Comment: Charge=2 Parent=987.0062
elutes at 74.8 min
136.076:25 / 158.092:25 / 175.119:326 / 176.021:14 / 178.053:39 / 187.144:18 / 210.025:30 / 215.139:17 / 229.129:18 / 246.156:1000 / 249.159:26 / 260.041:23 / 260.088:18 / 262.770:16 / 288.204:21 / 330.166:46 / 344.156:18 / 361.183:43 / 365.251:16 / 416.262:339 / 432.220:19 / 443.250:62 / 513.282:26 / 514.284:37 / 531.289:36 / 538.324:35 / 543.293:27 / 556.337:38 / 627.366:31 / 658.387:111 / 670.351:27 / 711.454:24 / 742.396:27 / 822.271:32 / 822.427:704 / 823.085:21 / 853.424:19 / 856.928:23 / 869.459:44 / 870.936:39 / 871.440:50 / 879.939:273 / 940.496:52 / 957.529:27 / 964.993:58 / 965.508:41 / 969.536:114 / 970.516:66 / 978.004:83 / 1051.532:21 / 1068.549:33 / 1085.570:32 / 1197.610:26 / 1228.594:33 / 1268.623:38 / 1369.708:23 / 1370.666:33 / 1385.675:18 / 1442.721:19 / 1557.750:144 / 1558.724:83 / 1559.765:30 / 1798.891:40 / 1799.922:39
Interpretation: LTN(deam)GSLTAEQAAQRDQLR
Confidence: 0.90
Modified residues: deamidation on N3; Molecular formula: C80H137N27O31; Bond coverage: 8 of 17; Neutral mass: 1971.998 Da; Order not shown by the fragments: L1-T2, G4-E9, A11-R14
Labelled peaks: 158.092 (y1-17) | 175.119 (y1) | 187.144 (a2) | 215.139 (b2) | 260.088 (N(deam)GS internal) | 288.204 (y2) | 330.166 (b3) | 416.262 (y3) | 513.282 (y4-18) | 531.289 (y4) | 543.293 (y9^2) | 822.427 (y15^2) | 869.459 (y7-17) | 870.936 (y16-18^2) | 871.440 (y16-18^2 M+1) | 879.939 (y16^2) | 940.496 (y8-17) | 957.529 (y8) | 978.004 (p-18^2) | 1068.549 (y9-17) | 1268.623 (b13-18) | 1442.721 (b14) | 1557.750 (b15) | 1798.891 (b17)

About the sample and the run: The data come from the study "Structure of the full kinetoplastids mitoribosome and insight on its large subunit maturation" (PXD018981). The study's record names Leishmania tarentolae and Trypanosoma cruzi cruzi. Protease used: trypsin. Instrument: Q Exactive, HCD.